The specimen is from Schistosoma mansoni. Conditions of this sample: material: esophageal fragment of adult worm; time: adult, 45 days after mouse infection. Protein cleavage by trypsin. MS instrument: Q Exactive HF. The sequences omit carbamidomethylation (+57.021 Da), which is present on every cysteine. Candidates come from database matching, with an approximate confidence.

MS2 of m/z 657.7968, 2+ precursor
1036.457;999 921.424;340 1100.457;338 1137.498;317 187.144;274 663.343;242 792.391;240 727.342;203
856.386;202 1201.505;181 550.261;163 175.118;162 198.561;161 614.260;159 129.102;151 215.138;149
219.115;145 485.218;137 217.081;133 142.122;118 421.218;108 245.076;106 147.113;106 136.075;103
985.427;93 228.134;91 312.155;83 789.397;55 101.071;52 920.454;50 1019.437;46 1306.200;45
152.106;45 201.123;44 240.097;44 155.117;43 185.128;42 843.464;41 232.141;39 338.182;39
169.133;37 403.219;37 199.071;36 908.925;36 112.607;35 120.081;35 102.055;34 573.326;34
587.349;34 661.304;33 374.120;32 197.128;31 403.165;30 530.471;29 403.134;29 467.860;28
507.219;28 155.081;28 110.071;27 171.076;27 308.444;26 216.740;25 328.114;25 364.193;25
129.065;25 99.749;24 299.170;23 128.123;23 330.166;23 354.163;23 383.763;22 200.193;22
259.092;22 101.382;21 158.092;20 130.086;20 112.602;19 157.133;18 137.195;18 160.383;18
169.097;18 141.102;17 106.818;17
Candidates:
* ITDEELEM[Oxidation]YR [0.99]
Modifications: oxidation on M8
Error: -1.4 ppm
Backbone bonds with an ion: 9 of 9
Measured neutral mass: 1313.579 Da
Ions assigned: 1036.46 (y8-CH4SO), 921.42 (y7-CH4SO), 1100.46 (y8), 1137.50 (y9-CH4SO), 187.14 (a2), 663.34 (y5-CH4SO), 792.39 (y6-CH4SO), 727.34 (y5), 856.39 (y6), 1201.51 (y9), 550.26 (y4-CH4SO), 175.12 (y1), 614.26 (y4), 215.14 (b2), 485.22 (y3), 421.22 (y3-CH4SO), 136.08 (immonium Y), 985.43 (y7), 312.16 (b3-H2O), 338.18 (y2), 102.06 (immonium E), 374.12 (DEE internal), 197.13 (b2-H2O), 330.17 (b3), 158.09 (y1-NH3)